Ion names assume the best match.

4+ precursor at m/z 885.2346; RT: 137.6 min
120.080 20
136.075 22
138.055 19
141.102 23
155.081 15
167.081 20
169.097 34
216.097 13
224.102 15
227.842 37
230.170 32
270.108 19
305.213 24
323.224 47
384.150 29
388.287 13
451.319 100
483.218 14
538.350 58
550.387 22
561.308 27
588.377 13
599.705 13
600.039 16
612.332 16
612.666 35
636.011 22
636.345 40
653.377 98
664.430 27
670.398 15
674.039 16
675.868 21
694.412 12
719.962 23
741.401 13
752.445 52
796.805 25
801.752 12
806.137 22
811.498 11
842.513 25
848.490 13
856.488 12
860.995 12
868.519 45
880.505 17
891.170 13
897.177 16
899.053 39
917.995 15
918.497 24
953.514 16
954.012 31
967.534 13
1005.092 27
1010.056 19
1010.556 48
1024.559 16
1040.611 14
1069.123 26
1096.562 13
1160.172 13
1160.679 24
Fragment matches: {"270.11": "int. PGD", "305.21": "tag ion", "451.32": "y1", "538.35": "y2", "561.31": "y8²⁺", "599.71": "b9³⁺", "600.04": "b9³⁺ M+1", "636.35": "y3-NH3", "653.38": "y3", "670.40": "b11³⁺", "719.96": "b5²⁺", "752.45": "y4", "842.51": "b8²⁺", "880.51": "y5", "899.05": "b9²⁺", "967.53": "y6", "1005.09": "b11²⁺", "1024.56": "y7", "1040.61": "b12²⁺", "1069.12": "b13²⁺", "1160.17": "b15-H3PO4²⁺", "1160.68": "b15-H3PO4²⁺ M+1"}
Proposed peptide: [TMTpro]-K[TMTpro]K[TMTpro]PGDASSLPDAGLS[Phospho]PGSQVDSK[TMTpro] 0.99
PTMs: a TMTpro tag on the N-terminus, a TMTpro tag on K1, a TMTpro tag on K2, phosphorylation on S15 and a TMTpro tag on K23
Elemental formula: C126[13C]28H258N31[15N]8O51P
Calculated mass: 3536.9234 Da
Share of listed intensity explained: 44%
Bond coverage: 14 of 22

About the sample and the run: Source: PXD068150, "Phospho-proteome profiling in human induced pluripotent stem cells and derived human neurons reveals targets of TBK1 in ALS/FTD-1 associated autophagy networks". The specimen is from Homo sapiens. The digesting enzyme was trypsin. The experiment used HCD for fragmentation.